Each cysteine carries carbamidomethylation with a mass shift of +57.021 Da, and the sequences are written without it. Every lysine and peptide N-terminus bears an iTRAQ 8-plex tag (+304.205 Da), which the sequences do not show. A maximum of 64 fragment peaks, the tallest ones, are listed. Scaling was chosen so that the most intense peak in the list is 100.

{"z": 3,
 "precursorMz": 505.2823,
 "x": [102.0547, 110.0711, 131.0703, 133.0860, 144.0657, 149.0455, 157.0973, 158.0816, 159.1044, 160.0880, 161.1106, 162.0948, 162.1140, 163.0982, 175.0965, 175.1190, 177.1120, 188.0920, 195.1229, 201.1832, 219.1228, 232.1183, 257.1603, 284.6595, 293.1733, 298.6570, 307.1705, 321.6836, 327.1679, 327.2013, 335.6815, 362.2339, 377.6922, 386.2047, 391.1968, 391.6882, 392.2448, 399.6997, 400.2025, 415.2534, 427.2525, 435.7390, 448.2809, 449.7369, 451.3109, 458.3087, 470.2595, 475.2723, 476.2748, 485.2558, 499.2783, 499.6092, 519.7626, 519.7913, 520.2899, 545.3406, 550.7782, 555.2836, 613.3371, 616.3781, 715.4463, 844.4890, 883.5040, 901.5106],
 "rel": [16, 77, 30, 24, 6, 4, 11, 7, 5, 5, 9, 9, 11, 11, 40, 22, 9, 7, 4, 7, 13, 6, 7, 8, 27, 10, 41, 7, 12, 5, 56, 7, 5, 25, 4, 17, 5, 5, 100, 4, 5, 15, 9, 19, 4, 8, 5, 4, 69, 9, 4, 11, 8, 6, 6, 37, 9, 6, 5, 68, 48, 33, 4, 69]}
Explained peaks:
- 175.1190: y1 +R
- 458.3087: y4 +ALV
- 545.3406: y5 +S
- 616.3781: y6 +A
- 715.4463: y7 +V
- 844.4890: y8 +E
- 901.5106: y9 +G
- 519.7913: y10^2 +H
- 362.2339: b1 +G
- 476.2748: b2 +N
- 613.3371: b3 +H
- 307.1705: b3^2
- 335.6815: b4^2 +G
- 400.2025: b5^2 +E
- 449.7369: b6^2 +V
- 485.2558: b7^2 +A
- 257.1603: y2-NH3
- 883.5040: y9-H2O
- 298.6570: b3-NH3^2
- 327.1679: b4-NH3^2
- 391.1968: b5-H2O^2
- 391.6882: b5-NH3^2
- 519.7626: b8-H2O^2
- 555.2836: b9-H2O^2
- 448.2809: a2
- 499.2783: prec-H2O^3
- 499.6092: prec-NH3^3
- 102.0547: imm E
- 110.0711: imm H
- 520.2899: y10^2+i
Proposed peptide: GNHGEVASALVR (99%)
Formula: C57[13C]7H108N21[15N]O20 | Theoretical neutral mass: 1512.8315 Da | Intensity explained: 69% | Neutral mass: 1512.825 Da

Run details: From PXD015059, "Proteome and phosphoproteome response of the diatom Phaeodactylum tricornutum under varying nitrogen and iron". Source organism: Phaeodactylum tricornutum. Sample conditions: material: cells; fraction: fraction 4. Run on LTQ Orbitrap Velos.